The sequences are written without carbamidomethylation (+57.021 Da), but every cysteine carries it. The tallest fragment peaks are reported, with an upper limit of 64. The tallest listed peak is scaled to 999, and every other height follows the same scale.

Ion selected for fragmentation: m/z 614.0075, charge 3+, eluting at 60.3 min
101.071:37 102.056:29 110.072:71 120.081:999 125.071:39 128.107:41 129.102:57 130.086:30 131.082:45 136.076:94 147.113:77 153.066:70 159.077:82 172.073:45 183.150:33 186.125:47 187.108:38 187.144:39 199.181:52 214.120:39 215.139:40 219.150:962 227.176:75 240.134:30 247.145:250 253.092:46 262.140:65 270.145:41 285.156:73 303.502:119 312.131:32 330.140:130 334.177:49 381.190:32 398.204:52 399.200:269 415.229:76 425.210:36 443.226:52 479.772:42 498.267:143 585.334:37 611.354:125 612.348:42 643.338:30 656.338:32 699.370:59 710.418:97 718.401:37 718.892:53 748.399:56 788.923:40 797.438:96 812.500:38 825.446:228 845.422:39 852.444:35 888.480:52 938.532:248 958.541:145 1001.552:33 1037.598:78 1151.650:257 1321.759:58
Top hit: FVSANGINVLDVLVHDK, high, 99%
Mods: none | Molecular formula: C83H134N22O25 | Theoretical neutral mass: 1838.9890 Da | Precursor error: +6.3 ppm | Intensity explained: 74% | Cleavages seen: 14 of 16 | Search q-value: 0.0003 | Measured neutral mass: 1839.001 Da | Stretches of unproven order: F1-V2, G6-I7
What each peak is: imm(F) (120.081) | a2 (219.150) | y3 (399.200) | y10 (1151.650) | b2 (247.145) | y8 (938.532) | y7 (825.446) | y4 (498.267) | internal SANG (330.140) | y5 (611.354) | y6 (710.418) | y15^2 (797.438) | internal SA (159.077) | y9 (1037.598) | y1 (147.113) | internal NGI (285.156) | imm(H) (110.072) | y2 (262.140) | y12 (1321.759) | y1-H2O (129.102) | b3 (334.177) | internal NV-CO (186.125) | internal HD (253.092) | internal NG (172.073) | internal SA-CO (131.082) | y15-NH3^2 (788.923) | internal NV (214.120) | internal VS (187.108) | y13^2 (718.401) | y3-H2O (381.190) | y1-NH3 (130.086)

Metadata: The material is from Cohnella sp. Sample conditions: strain: 56 VKM B-36720; genome: JAZDQE000000000; material: culture supernatant (secretome); extract: in-gel tryptic digest. Protease used: trypsin. The peptide ions were fragmented by HCD; the mass spectrometer was Q Exactive HF.